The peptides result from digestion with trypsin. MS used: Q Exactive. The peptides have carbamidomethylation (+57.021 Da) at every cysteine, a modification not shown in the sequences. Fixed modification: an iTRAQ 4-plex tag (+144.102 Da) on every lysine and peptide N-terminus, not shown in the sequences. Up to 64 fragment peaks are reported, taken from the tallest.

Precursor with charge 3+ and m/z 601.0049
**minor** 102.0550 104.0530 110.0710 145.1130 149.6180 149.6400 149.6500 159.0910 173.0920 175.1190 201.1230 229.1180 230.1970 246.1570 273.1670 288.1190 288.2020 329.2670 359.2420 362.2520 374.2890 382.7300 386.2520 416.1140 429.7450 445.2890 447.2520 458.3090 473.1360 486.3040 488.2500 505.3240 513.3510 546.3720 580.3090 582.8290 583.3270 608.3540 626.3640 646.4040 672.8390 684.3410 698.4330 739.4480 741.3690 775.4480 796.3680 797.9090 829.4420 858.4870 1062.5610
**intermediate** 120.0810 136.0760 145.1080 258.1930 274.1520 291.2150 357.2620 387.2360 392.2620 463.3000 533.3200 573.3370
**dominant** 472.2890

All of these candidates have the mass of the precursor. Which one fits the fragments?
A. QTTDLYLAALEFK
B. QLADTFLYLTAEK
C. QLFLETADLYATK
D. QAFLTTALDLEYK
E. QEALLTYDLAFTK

Candidate C: QLFLETADLYATK. b and y ions matched: 2 for A, 3 for B, 11 for C, 3 for D and 3 for E.

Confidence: 0.99
Interpreted peaks:
102.0550: imm E
120.0810: imm F
136.0760: imm Y
145.1080: intact tag
273.1670: b1
288.1190: int(TAD)
291.2150: y1
386.2520: b2
392.2620: y2
445.2890: y3-H2O
463.3000: y3
505.3240: a3
533.3200: b3
608.3540: y4-H2O
626.3640: y4
646.4040: b4
739.4480: y5
775.4480: b5
858.4870: b6-H2O
1062.5610: b8